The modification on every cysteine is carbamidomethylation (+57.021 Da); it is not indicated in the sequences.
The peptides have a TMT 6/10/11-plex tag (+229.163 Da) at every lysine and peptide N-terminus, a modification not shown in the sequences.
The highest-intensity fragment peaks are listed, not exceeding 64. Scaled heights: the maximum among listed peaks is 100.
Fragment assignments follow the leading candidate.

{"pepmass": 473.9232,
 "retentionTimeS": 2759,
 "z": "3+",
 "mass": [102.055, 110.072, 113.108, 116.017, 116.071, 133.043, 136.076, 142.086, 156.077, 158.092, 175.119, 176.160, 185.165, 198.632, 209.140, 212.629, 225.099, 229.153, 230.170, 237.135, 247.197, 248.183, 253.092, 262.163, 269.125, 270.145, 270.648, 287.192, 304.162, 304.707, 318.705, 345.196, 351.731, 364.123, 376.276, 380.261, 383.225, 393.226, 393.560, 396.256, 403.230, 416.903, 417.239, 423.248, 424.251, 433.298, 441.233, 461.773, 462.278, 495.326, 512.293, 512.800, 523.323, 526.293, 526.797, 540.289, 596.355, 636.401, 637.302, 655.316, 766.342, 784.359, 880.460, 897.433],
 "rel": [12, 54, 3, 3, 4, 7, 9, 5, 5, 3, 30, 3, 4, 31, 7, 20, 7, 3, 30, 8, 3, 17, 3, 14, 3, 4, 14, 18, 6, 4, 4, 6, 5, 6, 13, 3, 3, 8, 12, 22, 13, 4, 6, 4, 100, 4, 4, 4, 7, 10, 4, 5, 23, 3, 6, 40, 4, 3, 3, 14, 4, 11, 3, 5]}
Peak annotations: 175.119 is y(1); 304.162 is y(2); 403.230 is y(3); 540.289 is y(4); 270.648 is y(4)(2+); 655.316 is y(5); 784.359 is y(6); 287.192 is b(1); 424.251 is b(2); 212.629 is b(2)(2+); 523.323 is b(3); 262.163 is b(3)(2+); 636.401 is b(4); 318.705 is b(4)(2+); 383.225 is b(5)(2+); 158.092 is y(1)-NH3; 637.302 is y(5)-H2O; 766.342 is y(6)-H2O; 396.256 is a(2); 495.326 is a(3); 209.140 is int. HV-CO; 225.099 is int. N(deam)H-CO; 237.135 is int. HV; 253.092 is int. N(deam)H; 102.055 is imm(E); 110.072 is imm(H); 230.170 is tag ion
Proposed sequence: GHVLEN(deam)HVER - very strong
PTMs: deamidation on N6; Molecular formula: C58[13C]4H99N18[15N]O19; Mass error: +0.6 ppm; Explained intensity: 68%; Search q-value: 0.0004; Species: Felis catus; Neutral mass: 1418.748 Da

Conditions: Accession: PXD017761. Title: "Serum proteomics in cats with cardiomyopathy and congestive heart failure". The sample under study is from Felis catus. The sample: material: serum. Proteolytic enzyme: trypsin. The mass spectrometer used for acquisition was Q Exactive.